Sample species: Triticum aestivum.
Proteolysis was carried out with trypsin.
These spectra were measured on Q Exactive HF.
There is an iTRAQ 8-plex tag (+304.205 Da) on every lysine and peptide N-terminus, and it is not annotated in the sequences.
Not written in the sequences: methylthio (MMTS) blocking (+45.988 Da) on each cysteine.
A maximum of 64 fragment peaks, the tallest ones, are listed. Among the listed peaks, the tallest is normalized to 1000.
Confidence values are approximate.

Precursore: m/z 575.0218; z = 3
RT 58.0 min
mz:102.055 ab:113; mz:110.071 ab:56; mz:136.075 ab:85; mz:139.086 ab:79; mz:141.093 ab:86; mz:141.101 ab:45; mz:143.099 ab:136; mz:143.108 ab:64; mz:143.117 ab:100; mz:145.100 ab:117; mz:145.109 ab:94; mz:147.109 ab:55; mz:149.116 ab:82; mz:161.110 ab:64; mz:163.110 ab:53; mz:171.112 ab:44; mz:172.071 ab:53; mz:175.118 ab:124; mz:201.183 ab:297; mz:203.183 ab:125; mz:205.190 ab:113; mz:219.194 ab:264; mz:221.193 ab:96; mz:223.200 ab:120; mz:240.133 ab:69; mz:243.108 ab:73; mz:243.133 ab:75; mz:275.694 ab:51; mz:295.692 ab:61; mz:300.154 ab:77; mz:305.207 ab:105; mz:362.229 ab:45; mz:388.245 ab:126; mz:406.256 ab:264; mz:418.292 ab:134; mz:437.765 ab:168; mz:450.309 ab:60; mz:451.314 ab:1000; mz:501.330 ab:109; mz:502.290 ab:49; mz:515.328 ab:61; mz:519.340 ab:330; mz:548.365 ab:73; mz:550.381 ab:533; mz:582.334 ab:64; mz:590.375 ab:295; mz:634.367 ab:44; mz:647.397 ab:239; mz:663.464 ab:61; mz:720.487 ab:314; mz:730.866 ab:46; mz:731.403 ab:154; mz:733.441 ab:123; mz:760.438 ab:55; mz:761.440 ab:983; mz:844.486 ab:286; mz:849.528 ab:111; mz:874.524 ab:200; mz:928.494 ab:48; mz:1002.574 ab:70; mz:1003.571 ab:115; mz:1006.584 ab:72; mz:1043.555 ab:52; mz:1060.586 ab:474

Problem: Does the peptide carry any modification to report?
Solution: No, there is none to report.

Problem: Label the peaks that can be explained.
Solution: {"102.055": "immonium E", "143.117": "internal-GL-28", "171.112": "internal-GL", "172.071": "internal-GN", "243.108": "internal-AGN", "243.133": "internal-LE", "275.694": "y2^2+", "300.154": "internal-LEG", "406.256": "b1", "451.314": "y1", "501.330": "b2-18", "519.340": "b2", "550.381": "y2", "590.375": "b3", "647.397": "b4", "663.464": "y3", "720.487": "y4", "733.441": "a5", "761.440": "b5", "849.528": "y5", "874.524": "b6", "1003.571": "b7", "1043.555": "b8-17", "1060.586": "b8"}

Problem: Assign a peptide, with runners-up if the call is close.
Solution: TIAGNLEGLVK (confidence 99%)

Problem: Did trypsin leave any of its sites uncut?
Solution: There are none.

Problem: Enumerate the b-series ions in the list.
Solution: b1, b2, b3, b4, b5, b6, b7 and b8.

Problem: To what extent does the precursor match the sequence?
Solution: With a calculated m/z of 575.0240, the error comes to -3.8 ppm.